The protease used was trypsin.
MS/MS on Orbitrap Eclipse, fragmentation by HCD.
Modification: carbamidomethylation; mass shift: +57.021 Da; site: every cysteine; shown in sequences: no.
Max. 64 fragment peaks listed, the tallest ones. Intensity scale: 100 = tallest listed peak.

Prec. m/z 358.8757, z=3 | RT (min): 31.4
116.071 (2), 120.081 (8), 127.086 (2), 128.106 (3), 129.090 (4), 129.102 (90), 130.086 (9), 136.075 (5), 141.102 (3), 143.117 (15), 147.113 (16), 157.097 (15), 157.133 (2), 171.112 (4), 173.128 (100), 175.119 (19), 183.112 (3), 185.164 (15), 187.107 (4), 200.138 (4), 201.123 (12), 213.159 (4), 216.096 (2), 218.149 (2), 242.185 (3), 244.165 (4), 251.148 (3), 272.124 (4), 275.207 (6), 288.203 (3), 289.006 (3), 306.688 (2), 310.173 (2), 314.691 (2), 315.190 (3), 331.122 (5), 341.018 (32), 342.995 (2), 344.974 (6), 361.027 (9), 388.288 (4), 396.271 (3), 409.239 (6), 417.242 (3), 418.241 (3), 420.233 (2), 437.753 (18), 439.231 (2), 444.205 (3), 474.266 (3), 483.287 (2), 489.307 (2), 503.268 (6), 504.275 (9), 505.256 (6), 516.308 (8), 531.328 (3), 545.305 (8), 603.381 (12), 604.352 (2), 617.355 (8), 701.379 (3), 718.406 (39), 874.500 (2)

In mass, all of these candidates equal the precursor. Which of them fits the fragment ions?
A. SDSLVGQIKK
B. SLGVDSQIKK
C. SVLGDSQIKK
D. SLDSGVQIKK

B
Matched b and y ions by option: 3 for A, 9 for B, 6 for C and 6 for D.

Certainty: almost certain
Peak identities: 129.102 y1-H2O, 130.086 y1-NH3, 147.113 y1, 173.128 a2, 183.112 b2-H2O, 201.123 b2, 272.124 GVD internal, 275.207 y2, 331.122 DSQ internal, 388.288 y3, 409.239 y7(2+), 437.753 y8(2+), 444.205 DSQI internal, 603.381 y5, 701.379 y6-NH3, 718.406 y6, 874.500 y8